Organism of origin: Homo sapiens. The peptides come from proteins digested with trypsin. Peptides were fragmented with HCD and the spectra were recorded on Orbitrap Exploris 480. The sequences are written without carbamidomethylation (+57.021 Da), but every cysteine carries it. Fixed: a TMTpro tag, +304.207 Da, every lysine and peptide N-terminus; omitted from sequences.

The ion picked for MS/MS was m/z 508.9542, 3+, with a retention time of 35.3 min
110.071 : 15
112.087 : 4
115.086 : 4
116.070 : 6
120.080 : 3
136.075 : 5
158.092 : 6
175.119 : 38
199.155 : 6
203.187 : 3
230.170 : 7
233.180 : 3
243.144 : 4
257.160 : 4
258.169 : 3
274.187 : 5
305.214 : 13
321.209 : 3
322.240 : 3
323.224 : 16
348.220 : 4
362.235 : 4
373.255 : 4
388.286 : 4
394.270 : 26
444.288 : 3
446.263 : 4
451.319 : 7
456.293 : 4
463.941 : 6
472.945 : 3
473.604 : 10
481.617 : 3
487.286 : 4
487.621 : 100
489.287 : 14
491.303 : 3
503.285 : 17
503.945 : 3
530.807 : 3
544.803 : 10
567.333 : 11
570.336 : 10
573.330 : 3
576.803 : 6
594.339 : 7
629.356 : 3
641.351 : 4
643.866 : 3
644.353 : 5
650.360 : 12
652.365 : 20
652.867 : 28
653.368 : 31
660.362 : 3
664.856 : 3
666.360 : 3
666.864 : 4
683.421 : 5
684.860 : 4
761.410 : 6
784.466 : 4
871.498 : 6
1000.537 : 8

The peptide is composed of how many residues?
10 residues.

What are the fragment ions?
175.12 [y1 +R], 274.19 [y2 +V], 373.26 [y3 +V], 446.26 [b5++], 503.29 [b6++ +N], 576.80 [b7++ +M[+15.9949]], 158.09 [y1-NH3], 257.16 [y2-NH3], 456.29 [y4-CH4SO], 570.34 [y5-CH4SO], 683.42 [y6-CH4SO], 784.47 [y7-CH4SO], 871.50 [y8-CH4SO], 1000.54 [y9-CH4SO], 573.33 [b2-NH3], 660.36 [b3-NH3], 761.41 [b4-NH3], 666.86 [b9-H2O++], 487.62 [p-CH4SO+++], 112.09 [immonium R-NH3], 305.21 [cleaved tag]

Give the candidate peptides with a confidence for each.
1. RESTLNM[+15.9949]VVR: 0.99